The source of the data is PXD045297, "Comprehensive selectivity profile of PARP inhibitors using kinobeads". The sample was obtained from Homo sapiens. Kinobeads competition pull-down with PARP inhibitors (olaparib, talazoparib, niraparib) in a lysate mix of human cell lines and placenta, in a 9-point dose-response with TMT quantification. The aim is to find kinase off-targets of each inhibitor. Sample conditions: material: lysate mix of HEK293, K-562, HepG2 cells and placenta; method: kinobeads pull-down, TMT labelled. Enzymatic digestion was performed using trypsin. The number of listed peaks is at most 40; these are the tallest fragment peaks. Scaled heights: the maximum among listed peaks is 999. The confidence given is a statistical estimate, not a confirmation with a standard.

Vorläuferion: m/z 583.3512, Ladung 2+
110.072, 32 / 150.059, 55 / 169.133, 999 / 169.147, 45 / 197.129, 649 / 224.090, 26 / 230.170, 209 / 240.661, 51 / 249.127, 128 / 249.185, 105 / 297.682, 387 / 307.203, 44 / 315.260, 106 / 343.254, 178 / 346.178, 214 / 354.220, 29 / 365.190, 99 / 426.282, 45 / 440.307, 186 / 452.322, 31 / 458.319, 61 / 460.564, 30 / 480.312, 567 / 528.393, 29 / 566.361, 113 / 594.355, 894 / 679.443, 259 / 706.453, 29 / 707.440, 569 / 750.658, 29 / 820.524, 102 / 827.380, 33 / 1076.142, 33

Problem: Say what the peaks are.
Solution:
150.06,y1 +M
249.13,y2 +V
346.18,y3 +P
343.25,b1 +[TMT6plex]-I
480.31,b2 +H
594.36,b3 +N
707.44,b4 +L
354.22,b4²⁺
820.52,b5 +I
315.26,a1
452.32,a2
566.36,a3
679.44,a4
169.13,int PV-CO
197.13,int PV
365.19,int HNL
110.07,imm H
230.17,whole tag

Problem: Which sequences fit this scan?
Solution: [TMT6plex]-IHNLIPVM (99%)

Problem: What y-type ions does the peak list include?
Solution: y1, y2 and y3.

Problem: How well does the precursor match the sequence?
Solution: Calc. m/z 583.3519, error -1.2 ppm.

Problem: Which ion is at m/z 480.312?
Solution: The signal at m/z 480.312 corresponds to b2, namely the first 2 residues (IH), charge 1+.

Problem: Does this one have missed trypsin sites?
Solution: Missed cleavages: none.